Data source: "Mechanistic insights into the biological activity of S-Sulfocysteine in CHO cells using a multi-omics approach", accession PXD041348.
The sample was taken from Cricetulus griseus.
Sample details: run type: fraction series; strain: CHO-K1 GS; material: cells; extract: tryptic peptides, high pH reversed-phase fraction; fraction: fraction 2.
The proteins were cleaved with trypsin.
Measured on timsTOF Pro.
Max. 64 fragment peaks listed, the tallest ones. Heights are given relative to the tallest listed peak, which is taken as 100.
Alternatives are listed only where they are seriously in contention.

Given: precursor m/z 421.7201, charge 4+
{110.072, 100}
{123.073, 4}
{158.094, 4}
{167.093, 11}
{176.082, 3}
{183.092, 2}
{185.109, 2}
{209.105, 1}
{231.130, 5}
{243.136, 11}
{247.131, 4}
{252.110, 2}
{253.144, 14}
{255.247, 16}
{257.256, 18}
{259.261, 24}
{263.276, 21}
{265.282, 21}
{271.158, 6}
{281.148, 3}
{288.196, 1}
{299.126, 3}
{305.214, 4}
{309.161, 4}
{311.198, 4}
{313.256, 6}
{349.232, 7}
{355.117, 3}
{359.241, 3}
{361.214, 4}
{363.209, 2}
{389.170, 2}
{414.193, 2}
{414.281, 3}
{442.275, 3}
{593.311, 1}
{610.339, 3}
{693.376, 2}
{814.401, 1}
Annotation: 359.241: y3 +AIR; 185.109: y5(3+) +GH; 610.339: y6 +G; 442.275: b1 +(tmtpro)-H; 814.401: b5; 158.094: y1-NH3; 593.311: y6-NH3; 693.376: y7-CH4SO; 414.281: a1; 252.110: internal GGH; 110.072: H immonium; 305.214: whole tag
Rank 1: (tmtpro)-HEAGDIM(ox)GGHAIR
Probability: 90%
Molecular formula: C64[13C]7H115N21[15N]2O22S
Intensity explained: 39%
Backbone bonds with an ion: 5 of 12
Protein's organism: Cricetulus griseus
Precursor neutral mass: 1682.851 Da
Order not fixed by the main ion series: E2-D5, I6-M7, G9-H10, A11-R13